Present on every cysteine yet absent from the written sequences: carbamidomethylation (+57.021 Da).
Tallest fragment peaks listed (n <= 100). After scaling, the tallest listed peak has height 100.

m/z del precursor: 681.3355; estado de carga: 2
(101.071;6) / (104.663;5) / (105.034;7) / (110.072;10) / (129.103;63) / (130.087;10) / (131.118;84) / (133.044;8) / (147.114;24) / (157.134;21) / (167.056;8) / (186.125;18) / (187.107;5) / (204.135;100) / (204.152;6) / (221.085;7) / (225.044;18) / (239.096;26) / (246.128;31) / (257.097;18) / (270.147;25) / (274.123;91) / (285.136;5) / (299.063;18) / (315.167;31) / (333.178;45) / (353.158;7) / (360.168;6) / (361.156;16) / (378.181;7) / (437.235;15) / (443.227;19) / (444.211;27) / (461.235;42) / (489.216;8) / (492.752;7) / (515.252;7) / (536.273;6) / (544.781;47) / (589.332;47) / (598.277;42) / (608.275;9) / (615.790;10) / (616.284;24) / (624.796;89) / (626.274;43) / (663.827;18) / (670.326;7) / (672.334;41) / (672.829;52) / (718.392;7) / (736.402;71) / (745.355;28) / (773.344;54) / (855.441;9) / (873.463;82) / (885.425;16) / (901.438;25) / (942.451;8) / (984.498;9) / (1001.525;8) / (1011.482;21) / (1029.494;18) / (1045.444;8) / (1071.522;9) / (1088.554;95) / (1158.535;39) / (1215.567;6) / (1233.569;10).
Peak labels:
147.11 y1
204.14 y2
333.18 y3
461.24 y4
589.33 y5
736.40 y6
873.46 y7
437.24 y7^2
1001.53 y8
1088.55 y9
544.78 y9^2
624.80 y10^2
274.12 b2
361.16 b3
489.22 b4
626.27 b5
773.34 b6
901.44 b7
1029.49 b8
515.25 b8^2
1158.54 b9
1215.57 b10
129.10 y1-H2O
130.09 y1-NH3
186.13 y2-H2O
187.11 y2-NH3
315.17 y3-H2O
443.23 y4-H2O
444.21 y4-NH3
718.39 y6-H2O
855.44 y7-H2O
984.50 y8-NH3
492.75 y8-NH3^2
1071.52 y9-NH3
536.27 y9-NH3^2
615.79 y10-H2O^2
616.28 y10-NH3^2
1011.48 b8-H2O
246.13 a2
598.28 a5
672.33 parent-H2O^2
672.83 parent-NH3^2
285.14 int HF
353.16 int SQH
101.07 imm(Q)
110.07 imm(H)
133.04 imm(C(cam))
Peptide: LCSQHFKQEGK
Assignment confidence: high
PTMs: only the fixed ones | Elemental formula: C58H92N18O18S | Monoisotopic mass: 1360.6558 Da | Matched intensity: 80% | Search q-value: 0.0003 | Residues the ladder does not order: none

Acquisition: The study covers Leishmania tarentolae and Trypanosoma cruzi strain CL Brener. Digestion of the proteins employed trypsin. Data acquired on Q Exactive.